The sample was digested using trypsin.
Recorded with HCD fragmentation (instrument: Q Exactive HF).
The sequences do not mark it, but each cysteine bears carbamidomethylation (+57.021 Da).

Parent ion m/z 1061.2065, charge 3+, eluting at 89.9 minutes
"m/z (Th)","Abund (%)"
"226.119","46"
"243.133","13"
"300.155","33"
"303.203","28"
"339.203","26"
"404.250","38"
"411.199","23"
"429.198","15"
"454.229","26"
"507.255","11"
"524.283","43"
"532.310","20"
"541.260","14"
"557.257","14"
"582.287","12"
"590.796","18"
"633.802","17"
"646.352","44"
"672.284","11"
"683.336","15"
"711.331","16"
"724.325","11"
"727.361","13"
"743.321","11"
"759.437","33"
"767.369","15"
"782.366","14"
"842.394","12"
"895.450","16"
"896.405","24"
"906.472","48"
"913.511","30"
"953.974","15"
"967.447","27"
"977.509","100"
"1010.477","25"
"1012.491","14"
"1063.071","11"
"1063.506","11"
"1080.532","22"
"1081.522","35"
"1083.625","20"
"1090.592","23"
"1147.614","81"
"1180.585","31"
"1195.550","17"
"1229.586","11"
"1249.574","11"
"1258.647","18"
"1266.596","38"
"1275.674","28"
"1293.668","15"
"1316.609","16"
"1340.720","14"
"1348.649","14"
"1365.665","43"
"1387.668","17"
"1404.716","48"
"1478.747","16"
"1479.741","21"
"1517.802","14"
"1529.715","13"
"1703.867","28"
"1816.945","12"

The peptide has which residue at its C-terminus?
Lysine [K].

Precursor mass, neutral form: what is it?
Neutral mass = 3 × (m/z − 1.00728) = 3180.598 Da.

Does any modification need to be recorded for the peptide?
Yes: oxidation on M23.

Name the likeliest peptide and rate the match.
ANPQIDQEALDAVIGEIEQGIAM[Oxidation]LNQTVGK [confident]

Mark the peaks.
303.203 -> y3 +VGK, 404.250 -> y4 +T, 532.310 -> y5 +Q, 646.352 -> y6 +N, 759.437 -> y7 +L, 906.472 -> y8 +M[Oxidation], 977.509 -> y9 +A, 1090.592 -> y10 +I, 1147.614 -> y11 +G, 1275.674 -> y12 +Q, 1404.716 -> y13 +E, 1517.802 -> y14 +I, 1703.867 -> y16 +GE, 1816.945 -> y17 +I, 411.199 -> b4, 524.283 -> b5 +I, 767.369 -> b7 +DQ, 896.405 -> b8 +E, 967.447 -> b9 +A, 1080.532 -> b10 +L, 1195.550 -> b11 +D, 1266.596 -> b12 +A, 1365.665 -> b13 +V, 1478.747 -> b14 +I, 913.511 -> y9-CH4SO, 1258.647 -> y12-NH3, 1340.720 -> y13-CH4SO, 507.255 -> b5-NH3, 1063.506 -> b10-NH3, 1249.574 -> b12-NH3, 1348.649 -> b13-NH3, 226.119 -> internal PQ, 243.133 -> internal EI, 300.155 -> internal ALD, 339.203 -> internal PQI, 429.198 -> internal EALD, 454.229 -> internal PQID, 582.287 -> internal PQIDQ, 711.331 -> internal PQIDQE, 1479.741 -> b14 13C

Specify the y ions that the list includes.
y3, y4, y5, y6, y7, y8, y9, y10, y11, y12, y13, y14, y16 and y17.